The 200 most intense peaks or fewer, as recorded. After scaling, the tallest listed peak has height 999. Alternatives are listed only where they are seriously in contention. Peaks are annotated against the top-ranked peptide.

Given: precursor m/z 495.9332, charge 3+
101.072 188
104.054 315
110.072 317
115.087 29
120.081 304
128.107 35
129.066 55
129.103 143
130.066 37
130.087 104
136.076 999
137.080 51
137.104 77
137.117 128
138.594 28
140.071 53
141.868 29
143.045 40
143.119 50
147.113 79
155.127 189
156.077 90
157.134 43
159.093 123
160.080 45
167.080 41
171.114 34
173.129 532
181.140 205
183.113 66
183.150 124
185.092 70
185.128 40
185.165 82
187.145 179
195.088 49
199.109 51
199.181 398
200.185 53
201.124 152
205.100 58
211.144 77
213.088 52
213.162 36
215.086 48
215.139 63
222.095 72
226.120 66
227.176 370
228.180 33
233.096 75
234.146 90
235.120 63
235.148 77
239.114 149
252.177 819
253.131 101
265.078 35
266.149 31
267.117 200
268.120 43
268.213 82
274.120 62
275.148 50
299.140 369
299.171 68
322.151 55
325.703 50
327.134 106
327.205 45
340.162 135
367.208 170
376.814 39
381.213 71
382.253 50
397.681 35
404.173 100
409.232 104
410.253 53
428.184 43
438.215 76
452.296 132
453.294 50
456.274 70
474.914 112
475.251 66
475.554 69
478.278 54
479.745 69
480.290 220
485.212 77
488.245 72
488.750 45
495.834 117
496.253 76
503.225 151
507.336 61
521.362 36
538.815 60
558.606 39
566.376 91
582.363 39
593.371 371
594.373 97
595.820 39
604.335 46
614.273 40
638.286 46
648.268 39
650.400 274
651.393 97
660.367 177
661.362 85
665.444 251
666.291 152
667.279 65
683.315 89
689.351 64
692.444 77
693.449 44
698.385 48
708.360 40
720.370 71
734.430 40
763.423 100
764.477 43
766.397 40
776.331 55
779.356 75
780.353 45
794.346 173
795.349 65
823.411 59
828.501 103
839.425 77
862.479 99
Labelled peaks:
immonium Y: 136.076
y2: 252.177
y5: 593.371
immonium H: 110.072
y4: 480.290
y1: 181.140
immonium Q: 101.072
b6: 794.346
y3: 367.208
b5: 666.291
b4: 503.225
b2: 239.114
b3: 340.162
y5 isotope: 594.373
y6: 692.444
b4-H2O: 485.212
b7-H2O++: 438.215
b6 isotope: 795.349
b3-H2O: 322.151
b6-H2O: 776.331
immonium Y isotope: 137.080
y6 isotope: 693.449
internal TYY: 428.184
b5-H2O: 648.268
b6++: 397.681
Likeliest peptide: THTYYQVLIDAR(+6.02) (confidence 99%)
PTMs: a heavy SILAC label on R12
Matched intensity: 32%
Bond coverage: 10 of 11
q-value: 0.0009

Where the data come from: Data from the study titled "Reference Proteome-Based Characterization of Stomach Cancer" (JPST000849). Source organism: Homo sapiens. Recorded for this sample: strain: SNU-16; material: cells; health: stomach cancer; fraction: fraction 6. Proteolytic enzyme: trypsin. Spectra were acquired by HCD fragmentation; the instrument was Q Exactive.